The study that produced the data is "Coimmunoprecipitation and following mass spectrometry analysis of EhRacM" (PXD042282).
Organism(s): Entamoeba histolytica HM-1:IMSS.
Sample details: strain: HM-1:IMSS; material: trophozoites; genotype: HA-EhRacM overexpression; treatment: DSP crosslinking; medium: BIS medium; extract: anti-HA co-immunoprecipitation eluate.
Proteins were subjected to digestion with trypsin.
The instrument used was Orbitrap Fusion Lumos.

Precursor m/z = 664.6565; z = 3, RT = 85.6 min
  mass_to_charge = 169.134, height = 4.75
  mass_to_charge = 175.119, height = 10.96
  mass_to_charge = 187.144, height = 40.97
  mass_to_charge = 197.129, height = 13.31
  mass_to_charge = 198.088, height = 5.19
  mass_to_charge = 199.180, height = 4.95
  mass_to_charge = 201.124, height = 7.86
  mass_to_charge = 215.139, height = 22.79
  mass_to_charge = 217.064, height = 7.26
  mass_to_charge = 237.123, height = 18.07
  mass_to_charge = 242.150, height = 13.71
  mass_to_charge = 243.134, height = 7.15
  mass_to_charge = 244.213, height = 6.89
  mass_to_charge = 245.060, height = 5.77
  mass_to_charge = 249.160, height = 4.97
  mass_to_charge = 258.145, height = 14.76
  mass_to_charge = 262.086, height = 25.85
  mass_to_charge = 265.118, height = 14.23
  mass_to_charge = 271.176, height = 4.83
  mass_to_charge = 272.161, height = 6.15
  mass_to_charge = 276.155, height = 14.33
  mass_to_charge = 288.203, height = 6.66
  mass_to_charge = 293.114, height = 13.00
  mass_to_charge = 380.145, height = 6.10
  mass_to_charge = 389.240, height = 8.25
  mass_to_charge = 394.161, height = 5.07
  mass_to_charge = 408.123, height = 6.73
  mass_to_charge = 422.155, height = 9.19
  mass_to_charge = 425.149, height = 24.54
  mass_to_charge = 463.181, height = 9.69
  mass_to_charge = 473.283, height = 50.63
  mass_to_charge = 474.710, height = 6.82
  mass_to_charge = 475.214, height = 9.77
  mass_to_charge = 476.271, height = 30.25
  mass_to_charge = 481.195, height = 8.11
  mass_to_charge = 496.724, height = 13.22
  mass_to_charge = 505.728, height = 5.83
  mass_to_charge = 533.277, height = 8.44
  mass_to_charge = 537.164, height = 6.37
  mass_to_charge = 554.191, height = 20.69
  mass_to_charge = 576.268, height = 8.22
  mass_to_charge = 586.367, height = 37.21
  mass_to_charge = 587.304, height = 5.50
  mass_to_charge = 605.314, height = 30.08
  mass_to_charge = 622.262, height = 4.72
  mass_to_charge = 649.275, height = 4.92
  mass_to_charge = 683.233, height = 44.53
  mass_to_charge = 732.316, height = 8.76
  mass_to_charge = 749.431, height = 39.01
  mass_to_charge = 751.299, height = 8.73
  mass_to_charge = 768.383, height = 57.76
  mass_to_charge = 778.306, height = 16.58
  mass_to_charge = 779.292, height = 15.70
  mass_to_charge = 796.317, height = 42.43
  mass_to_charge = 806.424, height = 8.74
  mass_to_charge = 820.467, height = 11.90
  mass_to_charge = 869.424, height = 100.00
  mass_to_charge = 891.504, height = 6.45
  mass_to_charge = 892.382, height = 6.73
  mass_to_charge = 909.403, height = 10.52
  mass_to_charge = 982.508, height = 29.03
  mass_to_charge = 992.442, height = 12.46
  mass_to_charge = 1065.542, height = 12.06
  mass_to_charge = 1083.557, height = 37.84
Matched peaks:
m/z 187.144: IT-CO internal
m/z 197.129: IT-H2O internal
m/z 198.088: b(2)-CH4SO
m/z 201.124: SI internal
m/z 215.139: IT internal
m/z 237.123: TY-CO internal
m/z 243.134: EL internal
m/z 245.060: b(2)-NH3
m/z 258.145: y(2)-H2O
m/z 262.086: b(2)
m/z 265.118: TY internal
m/z 276.155: y(2)
m/z 293.114: YE internal
m/z 380.145: YES internal
m/z 389.240: y(3)
m/z 394.161: TYE internal
m/z 408.123: b(3)-NH3
m/z 422.155: YEE internal
m/z 425.149: b(3)
m/z 476.271: y(4)
m/z 481.195: TYES internal
m/z 533.277: y(9)-H2O++
m/z 537.164: b(4)-NH3
m/z 554.191: b(4)
m/z 587.304: y(5)-H2O
m/z 605.314: y(5)
m/z 683.233: b(5)
m/z 732.316: b(6)-CH4SO
m/z 768.383: y(6)
m/z 778.306: b(6)-H2O
m/z 779.292: b(6)-NH3
m/z 796.317: b(6)
m/z 869.424: y(7)
m/z 892.382: b(7)-NH3
m/z 909.403: b(7)
m/z 982.508: y(8)
m/z 992.442: b(8)-H2O
m/z 1065.542: y(9)-H2O
m/z 1083.557: y(9)
Likeliest peptide: M(ox)NYEELITLTYESIEK (confidence 99%)
Intensity explained: 72%
Measured neutral mass: 1990.948 Da